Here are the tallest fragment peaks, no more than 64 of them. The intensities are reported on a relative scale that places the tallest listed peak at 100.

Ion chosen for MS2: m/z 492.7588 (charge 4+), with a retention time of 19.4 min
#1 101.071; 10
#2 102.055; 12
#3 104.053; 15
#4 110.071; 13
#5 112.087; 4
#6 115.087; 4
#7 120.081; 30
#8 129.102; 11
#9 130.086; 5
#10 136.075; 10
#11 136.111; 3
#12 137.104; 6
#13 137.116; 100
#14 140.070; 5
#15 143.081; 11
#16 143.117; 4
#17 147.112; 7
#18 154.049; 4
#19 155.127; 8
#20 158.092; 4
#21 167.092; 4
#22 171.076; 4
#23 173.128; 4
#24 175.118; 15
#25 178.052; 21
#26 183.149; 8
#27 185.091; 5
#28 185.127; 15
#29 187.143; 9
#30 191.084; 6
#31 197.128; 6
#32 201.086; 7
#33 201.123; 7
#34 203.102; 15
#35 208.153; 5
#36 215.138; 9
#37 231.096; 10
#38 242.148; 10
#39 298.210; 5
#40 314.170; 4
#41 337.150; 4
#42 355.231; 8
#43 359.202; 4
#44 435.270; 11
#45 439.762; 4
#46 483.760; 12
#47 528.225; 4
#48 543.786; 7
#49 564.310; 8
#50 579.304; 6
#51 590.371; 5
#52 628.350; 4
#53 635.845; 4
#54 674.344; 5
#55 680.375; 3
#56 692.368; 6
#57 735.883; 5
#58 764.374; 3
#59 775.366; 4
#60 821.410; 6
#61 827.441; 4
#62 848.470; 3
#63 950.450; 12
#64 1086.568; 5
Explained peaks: 185.13 is y1 +R[Label:13C(6)15N(4)], 298.21 is y2 +L, 435.27 is y3 +H, 564.31 is y4 +E, 692.37 is y5 +Q, 821.41 is y6 +E, 950.45 is y7 +E, 1086.57 is y8 +K[Label:13C(6)15N(2)], 543.79 is y8++, 579.30 is y9++ +A, 635.85 is y10++ +L, 735.88 is y12++ +AE, 314.17 is AEL internal, 101.07 is Imm-Q, 102.06 is Imm-E, 104.05 is Imm-M, 110.07 is Imm-H
ID: MK[Label:13C(6)15N(2)]TEAELAK[Label:13C(6)15N(2)]EEQEHLR[Label:13C(6)15N(4)]
Confidence in the match: confident, 99%
Not ruled out: none
Mods: a heavy SILAC label on K2, a heavy SILAC label on K9 and a heavy SILAC label on R16
Chemical formula: C63[13C]18H136N16[15N]8O29S
Mass error: +3.5 ppm
Intensity explained: 25%
Cleavages seen: 11 of 15
From protein: Nucleolar protein 14 (NOP14, P78316)
Position in protein: 272-287
Species: Homo sapiens
Measured neutral mass: 1967.006 Da
Stretches of unproven order: M1-E4, A5-E6

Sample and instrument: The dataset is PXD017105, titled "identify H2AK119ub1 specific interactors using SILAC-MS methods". The sample originates from Homo sapiens. Recorded for this sample: strain: HEK293T; material: nuclear extract pull-down; extract: mononucleosome pull-down, in-gel digest; bait: H2AK119ub1 mononucleosome and unmodified H2A mononucleosome mixed. Protein digestion was performed with trypsin. Spectra were recorded on Q Exactive using HCD fragmentation.